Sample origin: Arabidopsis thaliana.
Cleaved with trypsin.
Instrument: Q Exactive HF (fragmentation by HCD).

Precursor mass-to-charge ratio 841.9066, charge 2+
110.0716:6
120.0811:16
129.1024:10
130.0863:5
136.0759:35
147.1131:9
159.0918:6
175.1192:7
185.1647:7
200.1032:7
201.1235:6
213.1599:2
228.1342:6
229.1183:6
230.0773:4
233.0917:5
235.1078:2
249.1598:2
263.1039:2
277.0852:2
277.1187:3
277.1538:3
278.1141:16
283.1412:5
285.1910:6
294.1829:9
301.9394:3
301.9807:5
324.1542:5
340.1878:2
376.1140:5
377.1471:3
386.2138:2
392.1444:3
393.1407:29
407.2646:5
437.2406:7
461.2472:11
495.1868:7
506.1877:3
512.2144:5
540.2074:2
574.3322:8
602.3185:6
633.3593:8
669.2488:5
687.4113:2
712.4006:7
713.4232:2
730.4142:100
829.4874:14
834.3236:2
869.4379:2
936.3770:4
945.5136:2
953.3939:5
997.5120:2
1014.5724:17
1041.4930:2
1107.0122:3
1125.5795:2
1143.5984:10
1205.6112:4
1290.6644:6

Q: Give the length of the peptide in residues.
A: 14 residues in total.

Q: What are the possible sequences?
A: YNDFEGQVPPELFK
Match probability: 0.99

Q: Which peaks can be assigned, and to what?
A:
* 147.1131 = y1
* 294.1829 = y2
* 407.2646 = y3
* 633.3593 = y5
* 730.4142 = y6
* 829.4874 = y7
* 1014.5724 = y9
* 1143.5984 = y10
* 1290.6644 = y11
* 278.1141 = b2
* 393.1407 = b3
* 540.2074 = b4
* 669.2488 = b5
* 953.3939 = b8
* 129.1024 = y1-H2O
* 130.0863 = y1-NH3
* 277.1538 = y2-NH3
* 712.4006 = y6-H2O
* 1125.5795 = y10-H2O
* 376.1140 = b3-NH3
* 936.3770 = b8-NH3
* 512.2144 = a4
* 228.1342 = int. QV
* 230.0773 = int. ND
* 235.1078 = int. DF-CO
* 263.1039 = int. DF
* 277.1187 = int. FE
* 324.1542 = int. PPE
* 340.1878 = int. PEL
* 377.1471 = int. NDF
* 392.1444 = int. DFE
* 437.2406 = int. PPEL
* 506.1877 = int. NDFE
* 120.0811 = imm F
* 136.0759 = imm Y

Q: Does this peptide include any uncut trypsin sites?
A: Zero.

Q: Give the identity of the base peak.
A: m/z: 730.4142 | Ion: y6 | Description: the last 6 residues (PPELFK), charge 1+